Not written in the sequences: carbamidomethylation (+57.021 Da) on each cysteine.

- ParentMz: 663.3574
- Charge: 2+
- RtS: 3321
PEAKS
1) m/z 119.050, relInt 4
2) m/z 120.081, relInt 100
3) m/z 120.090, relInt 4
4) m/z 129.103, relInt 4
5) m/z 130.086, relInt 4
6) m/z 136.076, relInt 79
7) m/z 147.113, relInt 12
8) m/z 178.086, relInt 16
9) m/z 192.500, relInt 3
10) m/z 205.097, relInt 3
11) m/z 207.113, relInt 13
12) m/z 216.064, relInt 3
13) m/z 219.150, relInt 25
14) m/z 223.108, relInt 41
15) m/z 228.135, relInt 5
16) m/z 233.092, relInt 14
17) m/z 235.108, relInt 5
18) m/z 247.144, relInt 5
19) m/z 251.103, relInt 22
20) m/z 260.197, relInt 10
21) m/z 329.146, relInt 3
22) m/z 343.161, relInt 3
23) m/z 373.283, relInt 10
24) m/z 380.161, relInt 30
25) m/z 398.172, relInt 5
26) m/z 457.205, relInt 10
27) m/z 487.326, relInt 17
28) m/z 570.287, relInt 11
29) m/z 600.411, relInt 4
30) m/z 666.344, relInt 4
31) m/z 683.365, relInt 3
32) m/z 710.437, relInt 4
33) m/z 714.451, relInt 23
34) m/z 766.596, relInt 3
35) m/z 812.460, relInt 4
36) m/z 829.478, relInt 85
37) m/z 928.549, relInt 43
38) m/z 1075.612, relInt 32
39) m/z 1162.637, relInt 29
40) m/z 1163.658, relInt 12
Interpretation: YSFVDNLNLLK 0.99
Mods: none
Monoisotopic mass: 1324.7027 Da
Error: -1.9 ppm
Residues the ladder does not order: none
Peaks accounted for:
| m/z | ion |
|---|---|
| 120.081 | immonium F |
| 129.103 | y1-18 |
| 130.086 | y1-17 |
| 136.076 | immonium Y |
| 147.113 | y1 |
| 207.113 | int SF-28 |
| 219.150 | int FV-28 |
| 223.108 | a2 |
| 228.135 | int NL |
| 233.092 | b2-18 |
| 235.108 | int SF |
| 247.144 | int FV |
| 251.103 | b2 |
| 260.197 | y2 |
| 329.146 | int VDN |
| 343.161 | int DNL |
| 373.283 | y3 |
| 380.161 | b3-18 |
| 398.172 | b3 |
| 457.205 | int DNLN |
| 487.326 | y4 |
| 600.411 | y5 |
| 714.451 | y6 |
| 812.460 | y7-17 |
| 829.478 | y7 |
| 928.549 | y8 |
| 1075.612 | y9 |
| 1162.637 | y10 |

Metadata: Taxonomy: Homo sapiens. Fragmentation used: HCD.